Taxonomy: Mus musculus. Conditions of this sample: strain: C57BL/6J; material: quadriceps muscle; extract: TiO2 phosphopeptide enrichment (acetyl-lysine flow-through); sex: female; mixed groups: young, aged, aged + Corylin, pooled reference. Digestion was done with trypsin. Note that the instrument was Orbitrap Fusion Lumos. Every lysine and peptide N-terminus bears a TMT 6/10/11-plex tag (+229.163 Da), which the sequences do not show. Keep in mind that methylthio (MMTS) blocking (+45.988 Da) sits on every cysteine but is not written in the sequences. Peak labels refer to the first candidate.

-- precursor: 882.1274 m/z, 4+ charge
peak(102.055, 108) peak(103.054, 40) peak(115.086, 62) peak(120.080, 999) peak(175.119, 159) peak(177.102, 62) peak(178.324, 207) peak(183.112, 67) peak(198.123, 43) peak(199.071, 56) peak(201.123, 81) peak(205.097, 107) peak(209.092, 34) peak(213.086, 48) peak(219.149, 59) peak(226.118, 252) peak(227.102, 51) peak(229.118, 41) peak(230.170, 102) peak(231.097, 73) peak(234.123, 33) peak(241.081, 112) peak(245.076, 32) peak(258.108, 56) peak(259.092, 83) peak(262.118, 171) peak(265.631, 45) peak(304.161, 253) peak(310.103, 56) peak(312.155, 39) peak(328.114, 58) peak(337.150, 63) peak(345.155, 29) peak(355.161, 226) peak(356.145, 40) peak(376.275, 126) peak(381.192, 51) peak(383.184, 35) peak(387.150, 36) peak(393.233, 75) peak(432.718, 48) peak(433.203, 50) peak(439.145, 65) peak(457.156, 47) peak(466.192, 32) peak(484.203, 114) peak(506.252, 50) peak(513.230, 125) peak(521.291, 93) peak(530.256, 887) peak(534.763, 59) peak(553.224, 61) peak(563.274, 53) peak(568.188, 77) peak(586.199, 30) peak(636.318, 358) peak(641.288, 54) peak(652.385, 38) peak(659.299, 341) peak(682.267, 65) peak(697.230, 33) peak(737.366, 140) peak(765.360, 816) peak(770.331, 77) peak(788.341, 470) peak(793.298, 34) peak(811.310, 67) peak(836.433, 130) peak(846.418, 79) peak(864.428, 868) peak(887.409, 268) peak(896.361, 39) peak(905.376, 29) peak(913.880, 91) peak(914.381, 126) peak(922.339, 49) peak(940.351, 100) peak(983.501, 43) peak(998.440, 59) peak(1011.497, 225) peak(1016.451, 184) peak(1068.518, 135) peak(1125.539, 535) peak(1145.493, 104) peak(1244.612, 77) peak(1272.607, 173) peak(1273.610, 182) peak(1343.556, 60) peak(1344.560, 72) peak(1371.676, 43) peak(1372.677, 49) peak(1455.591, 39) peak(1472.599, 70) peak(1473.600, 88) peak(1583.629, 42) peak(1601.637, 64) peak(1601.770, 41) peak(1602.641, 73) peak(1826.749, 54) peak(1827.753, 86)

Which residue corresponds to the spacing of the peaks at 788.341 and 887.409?
The gap comes to 99.068. The residue that fits is valine (V), residue mass 99.068.

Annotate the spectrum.
102.055 E immonium; 120.080 F immonium; 175.119 y1; 177.102 int FG-CO; 183.112 int VT-H2O; 198.123 int PQ-CO; 201.123 int VT; 205.097 int FG; 209.092 int EP-H2O; 213.086 int TE-H2O; 226.118 int PQ; 227.102 int EP; 229.118 int EV; 230.170 cleaved tag; 231.097 int TE; 241.081 int EE-H2O; 245.076 int DE; 258.108 int QE; 259.092 int EE; 262.118 int FGG; 265.631 y4^2+; 304.161 y2; 337.150 int EPQ-H2O; 355.161 int EPQ; 356.145 int EEP; 387.150 int QEE; 393.233 b1; 433.203 y3; 484.203 int EPQE; 513.230 y4-NH3; 521.291 b2; 530.256 y4; 636.318 b3; 641.288 y5-H2O; 659.299 y5; 737.366 a4; 765.360 b4; 770.331 y6-H2O; 788.341 y6; 836.433 a5; 846.418 b5-H2O; 864.428 b5; 887.409 y7; 913.880 y15-H3PO4^2+; 914.381 y15-H3PO4^2+ isotope; 983.501 a6; 998.440 y8-H2O; 1011.497 b6; 1016.451 y8; 1068.518 b7; 1125.539 b8; 1145.493 y9; 1244.612 a9; 1272.607 b9; 1273.610 b9 isotope; 1343.556 y11-H3PO4; 1344.560 y11-H3PO4 isotope; 1371.676 b10; 1372.677 b10 isotope; 1472.599 y12-H3PO4; 1473.600 y12-H3PO4 isotope; 1601.637 y13-H3PO4; 1601.770 b12; 1602.641 y13-H3PO4 isotope; 1826.749 y15-H3PO4; 1827.753 y15-H3PO4 isotope

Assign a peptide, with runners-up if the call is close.
YQDEVFGGFVTEPQEES(+79.97)EEEVEEPEER
Probability correct: 99%
Close rivals: nothing close

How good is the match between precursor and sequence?
The mass error is -1.9 ppm, as the calculated m/z is 882.1291.